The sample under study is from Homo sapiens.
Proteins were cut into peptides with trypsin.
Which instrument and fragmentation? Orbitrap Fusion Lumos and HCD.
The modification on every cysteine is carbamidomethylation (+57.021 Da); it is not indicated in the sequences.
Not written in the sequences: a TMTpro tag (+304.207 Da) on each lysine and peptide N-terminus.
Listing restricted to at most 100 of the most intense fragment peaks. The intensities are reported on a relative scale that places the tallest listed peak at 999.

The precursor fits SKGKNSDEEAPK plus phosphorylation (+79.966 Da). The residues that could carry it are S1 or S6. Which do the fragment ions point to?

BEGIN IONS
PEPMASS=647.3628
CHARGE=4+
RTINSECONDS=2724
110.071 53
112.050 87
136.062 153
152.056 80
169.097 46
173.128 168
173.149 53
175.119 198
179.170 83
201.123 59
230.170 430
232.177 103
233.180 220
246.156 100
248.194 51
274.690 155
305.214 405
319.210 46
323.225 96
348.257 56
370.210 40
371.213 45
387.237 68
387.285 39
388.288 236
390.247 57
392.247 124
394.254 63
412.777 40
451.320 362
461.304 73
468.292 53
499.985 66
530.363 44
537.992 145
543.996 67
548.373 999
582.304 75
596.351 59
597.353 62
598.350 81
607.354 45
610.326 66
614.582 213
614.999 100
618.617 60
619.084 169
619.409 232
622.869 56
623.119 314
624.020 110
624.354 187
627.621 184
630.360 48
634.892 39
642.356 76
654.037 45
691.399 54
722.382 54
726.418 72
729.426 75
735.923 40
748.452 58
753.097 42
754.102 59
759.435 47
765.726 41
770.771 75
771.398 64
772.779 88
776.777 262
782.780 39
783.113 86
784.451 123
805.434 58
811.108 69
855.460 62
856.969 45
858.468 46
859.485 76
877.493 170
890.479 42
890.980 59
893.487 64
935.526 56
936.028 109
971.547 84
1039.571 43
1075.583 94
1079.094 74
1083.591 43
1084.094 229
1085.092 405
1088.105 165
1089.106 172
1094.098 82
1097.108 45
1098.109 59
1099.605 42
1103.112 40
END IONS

The site turns out to be S6: SKGKNS[+79.9663]DEEAPK. Localization to S6 is in line with b1 at 392.247 and b2²⁺ at 412.777; localization to S1 is not.

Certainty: 98%
Fragment matches:
274.690,y2²⁺
305.214,intact tag
392.247,b1
412.777,b2²⁺
451.320,y1
530.363,y2-H2O
548.373,y2
619.409,y3
622.869,prec-H3PO4⁴⁺
748.452,y4
859.485,y5-H2O
877.493,y5
935.526,b9-H3PO4²⁺
936.028,b9-H3PO4²⁺ M+1